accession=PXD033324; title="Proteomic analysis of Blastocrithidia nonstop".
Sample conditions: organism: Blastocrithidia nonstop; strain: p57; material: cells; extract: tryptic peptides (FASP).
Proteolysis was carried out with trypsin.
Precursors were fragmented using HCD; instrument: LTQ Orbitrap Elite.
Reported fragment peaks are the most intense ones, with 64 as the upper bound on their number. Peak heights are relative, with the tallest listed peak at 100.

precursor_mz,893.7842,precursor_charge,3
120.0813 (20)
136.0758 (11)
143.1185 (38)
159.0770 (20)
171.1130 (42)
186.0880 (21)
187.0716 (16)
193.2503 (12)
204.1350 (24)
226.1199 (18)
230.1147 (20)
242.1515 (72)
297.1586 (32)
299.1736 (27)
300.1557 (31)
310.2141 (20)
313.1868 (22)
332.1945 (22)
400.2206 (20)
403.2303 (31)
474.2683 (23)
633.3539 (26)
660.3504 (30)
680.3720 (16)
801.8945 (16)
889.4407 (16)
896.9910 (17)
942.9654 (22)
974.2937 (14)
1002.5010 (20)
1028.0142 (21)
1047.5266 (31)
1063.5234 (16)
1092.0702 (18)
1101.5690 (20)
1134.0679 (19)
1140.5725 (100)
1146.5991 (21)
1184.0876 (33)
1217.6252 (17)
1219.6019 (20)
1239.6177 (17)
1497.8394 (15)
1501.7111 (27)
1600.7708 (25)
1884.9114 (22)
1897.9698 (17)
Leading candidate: GLAASPGAAVGQVVFDAESAKAWAAQGK, carrying a sodium ion in place of a proton (+21.982 Da) at an undetermined site [90%]
Measured neutral mass: 2678.331 Da
Peaks accounted for:
- imm(F), 120.0813
- a2, 143.1185
- internal AS, 159.0770
- b2, 171.1130
- internal GQ, 186.0880
- y2, 204.1350
- internal PGA, 226.1199
- internal AAS, 230.1147
- b3, 242.1515
- internal PGAA, 297.1586
- internal GAAV, 299.1736
- b4, 313.1868
- y3, 332.1945
- b5, 400.2206
- y4, 403.2303
- y5, 474.2683
- y6, 660.3504
- y18^2, 942.9654
- y20^2, 1028.0142
- y21^2, 1063.5234
- y23^2, 1140.5725
- y11, 1146.5991
- y24^2, 1184.0876
- y12, 1217.6252
- y25^2, 1219.6019
- y14, 1501.7111
- y15, 1600.7708
- y18, 1884.9114